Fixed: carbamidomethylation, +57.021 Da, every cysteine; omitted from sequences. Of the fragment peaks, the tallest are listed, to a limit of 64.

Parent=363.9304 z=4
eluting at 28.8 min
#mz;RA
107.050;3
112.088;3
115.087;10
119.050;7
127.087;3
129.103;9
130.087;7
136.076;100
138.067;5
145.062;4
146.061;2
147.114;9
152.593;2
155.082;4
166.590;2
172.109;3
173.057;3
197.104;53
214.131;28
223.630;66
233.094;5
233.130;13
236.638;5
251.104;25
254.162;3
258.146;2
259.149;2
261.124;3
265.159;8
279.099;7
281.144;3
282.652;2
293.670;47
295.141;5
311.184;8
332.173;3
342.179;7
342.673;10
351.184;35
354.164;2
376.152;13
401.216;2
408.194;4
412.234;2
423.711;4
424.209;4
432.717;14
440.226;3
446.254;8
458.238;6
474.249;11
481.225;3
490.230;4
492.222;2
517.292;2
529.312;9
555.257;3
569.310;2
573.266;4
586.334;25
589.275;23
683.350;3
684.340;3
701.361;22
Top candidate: GRPYDYN(deam)GPREK (confidence 99%)
Mods: deamidation on N7
Elemental formula: C63H93N19O21
Calculated mass: 1451.6793 Da
Intensity explained: 78%
Backbone bonds with an ion: 8 of 11
Organism: Homo sapiens
Observed mass: 1451.692 Da
Stretches of unproven order: G1-R2, P9-E11
Labelled peaks: y1 (147.114); y4 (529.312); y4^2 (265.159); y5 (586.334); y5^2 (293.670); y6 (701.361); y6^2 (351.184); y7^2 (432.717); y8^2 (490.230); b2 (214.131); b3 (311.184); b4 (474.249); b5 (589.275); b5^2 (295.141); y1-H2O (129.103); y1-NH3 (130.087); y2-H2O (258.146); y5-NH3 (569.310); y6-H2O (683.350); y6-NH3 (684.340); y6-H2O^2 (342.179); y6-NH3^2 (342.673); y7-H2O^2 (423.711); y8-H2O^2 (481.225); b2-NH3 (197.104); a4 (446.254); int. GP-CO (127.087); int. N(deam)G-CO (145.062); int. GP (155.082); int. N(deam)G (173.057); int. PY-CO (233.130); int. YD-CO (251.104); int. RP (254.162); int. PY (261.124); int. YD (279.099); int. PYD (376.152); int. GPRE (440.226); imm(R-NH3) (112.088); imm(Y) (136.076)

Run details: Derived from Homo sapiens. Recorded for this sample: method: Q Exactive, LC-MS/MS. The peptides result from digestion with trypsin. Peptide fragmentation: HCD.